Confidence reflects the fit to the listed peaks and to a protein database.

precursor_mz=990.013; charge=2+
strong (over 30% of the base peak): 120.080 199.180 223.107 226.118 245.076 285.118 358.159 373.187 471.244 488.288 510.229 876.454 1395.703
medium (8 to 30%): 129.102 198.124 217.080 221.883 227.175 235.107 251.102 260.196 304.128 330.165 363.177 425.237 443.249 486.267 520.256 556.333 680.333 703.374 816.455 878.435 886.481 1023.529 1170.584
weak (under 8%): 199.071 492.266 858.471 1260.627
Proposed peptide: IIN(+0.98)ELPQFFPVGLPQHE
Estimated confidence: 98%
Formula: C94H139N21O26
Theoretical neutral mass: 1978.0200 Da
Bond coverage: 9 of 16
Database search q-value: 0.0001
From protein: Replication protein A 14 kDa subunit (Rpa3, Q9CQ71)
Protein's organism: Mus musculus
Residues whose order the peaks leave open: N3-E4, P6-Q7, P10-V11, G12-L13, P14-Q15, H16-E17
Ions assigned: 120.080 [immonium F], 198.124 [internal PQ-CO], 199.180 [a2], 217.080 [internal N(+0.98)E-CO], 226.118 [internal PQ], 227.175 [b2], 245.076 [internal N(+0.98)E], 285.118 [y2], 358.159 [internal IN(+0.98)E], 363.177 [internal PQH], 373.187 [internal PQF], 443.249 [a4], 471.244 [b4], 486.267 [internal LPQF], 510.229 [y4], 520.256 [internal PQFF], 680.333 [y6], 876.454 [y8], 1023.529 [y9], 1170.584 [y10], 1395.703 [y12]

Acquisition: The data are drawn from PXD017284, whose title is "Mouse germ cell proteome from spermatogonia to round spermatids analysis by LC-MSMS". Taxon: Mus musculus. Recorded for this sample: material: male germ cells; fraction: fraction 3. Proteolysis was carried out with trypsin. Acquired on Q Exactive HF with HCD.